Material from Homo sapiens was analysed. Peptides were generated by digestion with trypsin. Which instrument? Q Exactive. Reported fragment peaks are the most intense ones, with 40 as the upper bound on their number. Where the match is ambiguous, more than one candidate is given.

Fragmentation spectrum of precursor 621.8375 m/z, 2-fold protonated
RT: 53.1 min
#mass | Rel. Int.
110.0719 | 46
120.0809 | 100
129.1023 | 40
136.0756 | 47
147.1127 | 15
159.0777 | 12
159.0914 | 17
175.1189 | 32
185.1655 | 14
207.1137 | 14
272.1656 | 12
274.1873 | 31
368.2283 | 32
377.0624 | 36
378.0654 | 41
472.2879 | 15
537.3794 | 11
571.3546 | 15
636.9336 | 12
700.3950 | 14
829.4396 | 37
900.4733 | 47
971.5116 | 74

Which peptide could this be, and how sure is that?
1) TGIAAEEVSLPR, 0.99

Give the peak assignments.
ion	m/z
b2	159.0777
y1	175.1189
b3	272.1656
y3-17	368.2283
y4	472.2879
y5	571.3546
y6	700.3950
y7	829.4396
y8	900.4733
b10	971.5116

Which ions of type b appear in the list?
b2, b3 and b10.

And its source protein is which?
Insulin receptor substrate 1 (IRS1, P35568), residues 1017 to 1028.